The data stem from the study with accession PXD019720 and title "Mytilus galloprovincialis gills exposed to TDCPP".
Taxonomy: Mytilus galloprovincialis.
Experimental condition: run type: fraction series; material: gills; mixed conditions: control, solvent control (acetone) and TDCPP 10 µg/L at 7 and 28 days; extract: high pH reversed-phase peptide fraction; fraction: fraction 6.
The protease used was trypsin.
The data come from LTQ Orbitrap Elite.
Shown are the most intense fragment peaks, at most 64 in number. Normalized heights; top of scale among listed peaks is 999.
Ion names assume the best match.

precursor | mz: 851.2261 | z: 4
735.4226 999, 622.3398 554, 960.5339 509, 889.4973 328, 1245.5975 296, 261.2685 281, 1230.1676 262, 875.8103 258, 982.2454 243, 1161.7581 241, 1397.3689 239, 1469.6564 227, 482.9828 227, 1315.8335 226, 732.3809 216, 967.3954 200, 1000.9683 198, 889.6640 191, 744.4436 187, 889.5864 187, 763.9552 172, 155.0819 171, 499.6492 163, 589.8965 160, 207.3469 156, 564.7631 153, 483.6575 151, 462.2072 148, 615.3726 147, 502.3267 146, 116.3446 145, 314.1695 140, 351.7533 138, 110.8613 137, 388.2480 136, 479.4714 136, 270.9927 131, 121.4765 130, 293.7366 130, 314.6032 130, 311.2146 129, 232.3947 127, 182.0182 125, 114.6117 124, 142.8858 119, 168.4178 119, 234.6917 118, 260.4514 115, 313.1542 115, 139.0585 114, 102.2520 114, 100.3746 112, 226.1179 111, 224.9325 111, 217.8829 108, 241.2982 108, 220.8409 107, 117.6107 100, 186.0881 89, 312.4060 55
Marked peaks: 735.4226 [b5+], 622.3398 [b4+], 960.5339 [b8+], 889.4973 [b7+], 1161.7581 [y6+], 314.1695 [internal VVD], 226.1179 [internal PGA]
Peptide call: [TMT6plex]-TGAYLPGAYEEVVDVVNAYVLTDK[TMT6plex]K[TMT6plex] [tentative, 60%]